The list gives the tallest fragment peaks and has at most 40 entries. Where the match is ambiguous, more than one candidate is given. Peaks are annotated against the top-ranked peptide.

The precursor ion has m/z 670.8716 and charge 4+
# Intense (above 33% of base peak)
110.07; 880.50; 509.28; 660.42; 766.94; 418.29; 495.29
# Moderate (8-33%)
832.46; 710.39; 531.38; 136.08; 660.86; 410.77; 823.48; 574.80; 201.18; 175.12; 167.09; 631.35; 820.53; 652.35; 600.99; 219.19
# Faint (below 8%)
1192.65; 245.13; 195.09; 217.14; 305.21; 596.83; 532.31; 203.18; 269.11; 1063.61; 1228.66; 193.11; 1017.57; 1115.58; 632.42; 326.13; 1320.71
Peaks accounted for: 175.12: y1+ +R, 820.53: y4+ +NVK[iTRAQ8plex], 410.77: y4++, 1063.61: y6+ +QD, 532.31: y6++, 1192.65: y7+ +E, 596.83: y7++, 1320.71: y8+ +Q, 660.86: y8++, 710.39: y9++ +V, 766.94: y10++ +L, 832.46: y11++ +M, 600.99: y12+++ +H, 418.29: b1+ +[iTRAQ8plex]-L, 531.38: b2+ +L, 660.42: b3+ +E, 823.48: b4+ +Y, 880.50: b5+ +G, 1017.57: b6+ +H, 509.28: b6++, 574.80: b7++ +M, 631.35: b8++ +L, 652.35: y8-NH3++, 632.42: a3+, 167.09: internal GH-CO, 195.09: internal GH, 217.14: internal ML-CO, 245.13: internal ML, 269.11: internal HM, 326.13: internal GHM, 110.07: imm H, 136.08: imm Y, 305.21: tag ion
Rank 1: [iTRAQ8plex]-LLEYGHMLVQEQDNVK[iTRAQ8plex]R (near certain)
Monoisotopic mass: 2679.4628 Da | Mass error: -2.0 ppm | Cleavages seen: 13 of 16 | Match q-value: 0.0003 | Observed mass: 2679.457 Da | Residues the ladder does not order: Q12-D13, N14-K16

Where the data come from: Sample organism: Triticum aestivum. Sample conditions: strain: near-isogenic line pair qDSI.4B.1-8; material: flag leaf; time: 7 days after anthesis; fraction: 8. The proteins were cleaved with trypsin. Instrument of acquisition: Q Exactive HF.